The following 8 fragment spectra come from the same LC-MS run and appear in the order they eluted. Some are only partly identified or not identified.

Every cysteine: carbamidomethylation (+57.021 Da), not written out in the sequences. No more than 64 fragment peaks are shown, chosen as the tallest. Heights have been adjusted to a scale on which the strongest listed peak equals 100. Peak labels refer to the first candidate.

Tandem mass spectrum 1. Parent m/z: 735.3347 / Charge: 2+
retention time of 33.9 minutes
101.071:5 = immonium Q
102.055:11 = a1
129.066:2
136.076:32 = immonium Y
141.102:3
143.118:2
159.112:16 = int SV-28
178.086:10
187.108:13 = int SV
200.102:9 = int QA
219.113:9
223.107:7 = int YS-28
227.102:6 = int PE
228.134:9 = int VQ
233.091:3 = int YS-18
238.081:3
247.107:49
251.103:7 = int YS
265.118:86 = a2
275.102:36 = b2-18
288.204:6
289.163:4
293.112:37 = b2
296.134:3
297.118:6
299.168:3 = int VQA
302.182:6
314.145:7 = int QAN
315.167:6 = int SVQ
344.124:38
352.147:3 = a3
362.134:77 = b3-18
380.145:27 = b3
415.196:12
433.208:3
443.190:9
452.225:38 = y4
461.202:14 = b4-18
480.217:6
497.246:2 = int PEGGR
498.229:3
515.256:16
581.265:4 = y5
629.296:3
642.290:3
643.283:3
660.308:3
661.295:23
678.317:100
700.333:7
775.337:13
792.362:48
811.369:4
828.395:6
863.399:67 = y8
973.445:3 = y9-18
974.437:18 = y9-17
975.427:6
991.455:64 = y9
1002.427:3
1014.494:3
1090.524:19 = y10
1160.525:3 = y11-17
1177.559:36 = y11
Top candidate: [Acetyl]-SYSVQANPEGGRY (prob. 0.85); or none of these (prob. 0.15)
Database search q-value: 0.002 | Source protein: Multifunctional fusion protein (rbcS, Q9TK51) | Order not fixed by the main ion series: S1-Y2, A6-P8, G10-Y13

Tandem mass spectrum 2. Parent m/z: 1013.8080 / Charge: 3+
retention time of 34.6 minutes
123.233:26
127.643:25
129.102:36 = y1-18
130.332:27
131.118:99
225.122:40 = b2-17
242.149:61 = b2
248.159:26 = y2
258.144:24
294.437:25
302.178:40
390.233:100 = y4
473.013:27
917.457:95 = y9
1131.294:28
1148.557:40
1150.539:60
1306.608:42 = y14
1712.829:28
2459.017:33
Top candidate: IQPTNALATHTENPEDGTSGSPSDEVAATK with an M+1 precursor (prob. 0.25); or IQPTN[Deamidated]ALATHTENPEDGTSGSPSDEVAATK (prob. 0.20); or IQPTNALATHTEN[Deamidated]PEDGTSGSPSDEVAATK (prob. 0.15); or none of these (prob. 0.40)
Deamidation and a 13C precursor both add about 1 Da.

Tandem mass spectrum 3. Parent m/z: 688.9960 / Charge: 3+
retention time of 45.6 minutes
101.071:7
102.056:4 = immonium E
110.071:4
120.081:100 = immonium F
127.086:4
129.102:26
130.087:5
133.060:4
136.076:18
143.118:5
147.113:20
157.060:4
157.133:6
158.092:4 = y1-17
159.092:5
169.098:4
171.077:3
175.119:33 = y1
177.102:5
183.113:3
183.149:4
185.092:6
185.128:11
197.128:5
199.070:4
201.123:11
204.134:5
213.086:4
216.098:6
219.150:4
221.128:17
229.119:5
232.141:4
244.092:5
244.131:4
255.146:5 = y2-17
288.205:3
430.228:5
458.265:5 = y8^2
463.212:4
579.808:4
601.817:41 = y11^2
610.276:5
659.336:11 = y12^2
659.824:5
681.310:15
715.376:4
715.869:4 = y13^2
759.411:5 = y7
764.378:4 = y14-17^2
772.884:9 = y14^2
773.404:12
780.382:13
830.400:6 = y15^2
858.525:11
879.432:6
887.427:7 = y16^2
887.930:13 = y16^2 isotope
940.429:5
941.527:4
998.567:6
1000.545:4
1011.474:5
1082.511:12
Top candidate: SGFNDNLN[Deamidated]GTERPATFAPR (prob. 0.98)
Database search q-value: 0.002 | Source protein: Uncharacterized protein (PTTT1_LOCUS52371, A0A8J9X8J5) | Order not fixed by the main ion series: S1-F3, G9-E11, P13-P18

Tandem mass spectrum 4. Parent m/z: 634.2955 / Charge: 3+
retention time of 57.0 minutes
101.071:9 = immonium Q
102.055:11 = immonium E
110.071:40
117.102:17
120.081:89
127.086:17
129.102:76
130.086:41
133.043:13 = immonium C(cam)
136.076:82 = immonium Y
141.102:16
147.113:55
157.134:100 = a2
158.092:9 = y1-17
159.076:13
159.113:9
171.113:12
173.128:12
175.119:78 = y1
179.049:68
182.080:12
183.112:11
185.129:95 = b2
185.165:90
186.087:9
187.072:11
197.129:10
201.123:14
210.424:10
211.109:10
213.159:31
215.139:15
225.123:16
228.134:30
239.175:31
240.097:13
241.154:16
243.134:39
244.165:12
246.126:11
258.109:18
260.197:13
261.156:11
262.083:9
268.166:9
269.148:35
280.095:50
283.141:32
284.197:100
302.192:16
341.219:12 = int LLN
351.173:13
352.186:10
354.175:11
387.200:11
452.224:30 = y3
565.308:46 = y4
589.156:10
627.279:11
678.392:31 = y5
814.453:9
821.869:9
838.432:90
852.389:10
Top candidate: AIEQGNDM[Oxidation]SVCLLNYR with an M+2 precursor (prob. 0.75); or AIEQGN[Deamidated]DM[Oxidation]SVCLLNYR with an M+1 precursor (prob. 0.10); or none of these (prob. 0.15)
Deamidation and a 13C precursor both add about 1 Da.

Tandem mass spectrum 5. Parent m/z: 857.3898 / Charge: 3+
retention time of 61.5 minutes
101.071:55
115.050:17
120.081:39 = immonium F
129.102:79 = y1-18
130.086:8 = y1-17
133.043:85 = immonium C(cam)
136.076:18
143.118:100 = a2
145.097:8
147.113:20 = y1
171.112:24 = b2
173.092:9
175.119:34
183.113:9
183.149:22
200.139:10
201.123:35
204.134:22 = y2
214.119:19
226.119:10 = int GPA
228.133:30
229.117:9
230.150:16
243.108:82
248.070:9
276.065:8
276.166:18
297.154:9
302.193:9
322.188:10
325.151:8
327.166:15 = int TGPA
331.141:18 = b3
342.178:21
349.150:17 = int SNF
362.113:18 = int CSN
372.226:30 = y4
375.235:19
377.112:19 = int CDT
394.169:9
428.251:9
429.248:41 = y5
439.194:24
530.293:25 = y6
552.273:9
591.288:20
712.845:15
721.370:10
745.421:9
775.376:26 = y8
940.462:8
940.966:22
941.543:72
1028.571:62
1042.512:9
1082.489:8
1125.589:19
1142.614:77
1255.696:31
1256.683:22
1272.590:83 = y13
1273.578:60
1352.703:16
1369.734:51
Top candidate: GICSNFLCDTKPGDEVNMTGPAGK with an M+2 precursor (prob. 0.85); or none of these (prob. 0.15)
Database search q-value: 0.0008 | Source protein: ferredoxin--NADP(+) reductase (PHATRDRAFT_23717, B7GCT8) | Order not fixed by the main ion series: G1-I2, S4-K11, P12-V16, N17-M18, P21-A22

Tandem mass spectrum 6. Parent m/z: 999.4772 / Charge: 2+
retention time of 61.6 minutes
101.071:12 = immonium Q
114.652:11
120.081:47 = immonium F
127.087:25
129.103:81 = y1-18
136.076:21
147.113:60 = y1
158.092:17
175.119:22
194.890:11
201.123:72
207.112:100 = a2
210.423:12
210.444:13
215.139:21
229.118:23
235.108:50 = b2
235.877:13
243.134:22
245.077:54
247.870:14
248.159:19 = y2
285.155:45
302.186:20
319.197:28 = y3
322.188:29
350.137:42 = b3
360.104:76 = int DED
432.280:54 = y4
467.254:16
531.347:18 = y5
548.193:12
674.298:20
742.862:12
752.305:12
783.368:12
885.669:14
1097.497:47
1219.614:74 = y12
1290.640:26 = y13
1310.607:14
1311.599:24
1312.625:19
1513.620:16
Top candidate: SFDEDLAGQEDASTVLATK with an M+1 precursor (prob. 0.99)
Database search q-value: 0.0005 | Source protein: Uncharacterized protein (PHATRDRAFT_44662, B7FUU8) | Order not fixed by the main ion series: S1-F2, E4-L6, G8-T14

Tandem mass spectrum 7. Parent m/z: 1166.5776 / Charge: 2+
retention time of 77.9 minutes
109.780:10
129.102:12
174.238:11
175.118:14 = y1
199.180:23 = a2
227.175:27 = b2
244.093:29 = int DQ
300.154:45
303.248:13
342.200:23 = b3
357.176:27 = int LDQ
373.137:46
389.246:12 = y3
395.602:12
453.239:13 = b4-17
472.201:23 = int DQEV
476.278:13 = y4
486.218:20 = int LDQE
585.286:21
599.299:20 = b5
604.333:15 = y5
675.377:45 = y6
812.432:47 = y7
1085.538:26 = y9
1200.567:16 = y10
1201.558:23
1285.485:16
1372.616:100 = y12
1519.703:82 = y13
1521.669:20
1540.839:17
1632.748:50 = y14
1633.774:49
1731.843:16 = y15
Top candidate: LLDQEVLFGDDCLHAQSTIR with an M+2 precursor (prob. 0.99)
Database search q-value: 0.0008 | Source protein: Phosphoglycerate kinase (PTTT1_LOCUS21198, A0A8J9S5R0) | Order not fixed by the main ion series: Q4-E5, G9-D10, C12-L13, T18-I19

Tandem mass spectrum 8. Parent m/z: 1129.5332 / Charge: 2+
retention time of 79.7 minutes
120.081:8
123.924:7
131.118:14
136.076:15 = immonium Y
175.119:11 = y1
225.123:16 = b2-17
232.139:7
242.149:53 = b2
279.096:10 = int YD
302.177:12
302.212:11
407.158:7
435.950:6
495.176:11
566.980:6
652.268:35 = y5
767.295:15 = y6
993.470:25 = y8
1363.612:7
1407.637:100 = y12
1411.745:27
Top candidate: LQYDTDLPTTDLLDCETSR with an M+2 precursor (prob. 0.90)
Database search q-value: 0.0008 | Source protein: Pirin N-terminal domain-containing protein (PTTT1_LOCUS19185, A0A8J9S529) | Order not fixed by the main ion series: L1-Q2, Y3-L7, P8-D11, C15-S18

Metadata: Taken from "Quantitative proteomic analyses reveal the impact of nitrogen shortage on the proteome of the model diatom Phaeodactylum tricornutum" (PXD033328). The sample was taken from Phaeodactylum tricornutum. The sample: strain: Pt1 CCMP2561; material: cells; time: 7 days. The peptides result from digestion with trypsin. Instrument: Q Exactive HF; fragmentation: HCD.